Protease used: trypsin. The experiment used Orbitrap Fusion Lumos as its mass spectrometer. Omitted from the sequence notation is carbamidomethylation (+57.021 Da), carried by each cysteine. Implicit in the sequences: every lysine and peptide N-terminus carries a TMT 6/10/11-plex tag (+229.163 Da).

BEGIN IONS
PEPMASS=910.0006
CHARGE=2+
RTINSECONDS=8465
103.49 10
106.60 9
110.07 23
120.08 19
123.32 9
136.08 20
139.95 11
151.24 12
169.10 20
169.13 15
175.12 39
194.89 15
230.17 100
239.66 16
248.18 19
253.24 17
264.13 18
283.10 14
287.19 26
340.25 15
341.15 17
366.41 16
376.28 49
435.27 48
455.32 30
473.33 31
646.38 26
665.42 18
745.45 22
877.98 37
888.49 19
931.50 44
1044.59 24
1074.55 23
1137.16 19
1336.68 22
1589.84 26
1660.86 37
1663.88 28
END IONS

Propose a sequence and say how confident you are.
GPVYVGELPQDFLR
Confidence: near certain, 99%

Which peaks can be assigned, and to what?
175.12 (y1) | 435.27 (y3) | 888.49 (y7) | 1074.55 (y9) | 1336.68 (y11) | 287.19 (b1) | 646.38 (b4) | 745.45 (b5) | 931.50 (b7) | 1044.59 (b8) | 455.32 (a3) | 341.15 (internal PQD) | 120.08 (immonium F) | 136.08 (immonium Y) | 230.17 (cleaved tag)

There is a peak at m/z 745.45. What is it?
Peak m/z 745.45 -> b5: the first 5 residues (GPVYV), charge 1+.

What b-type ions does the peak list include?
b1, b4, b5, b7 and b8.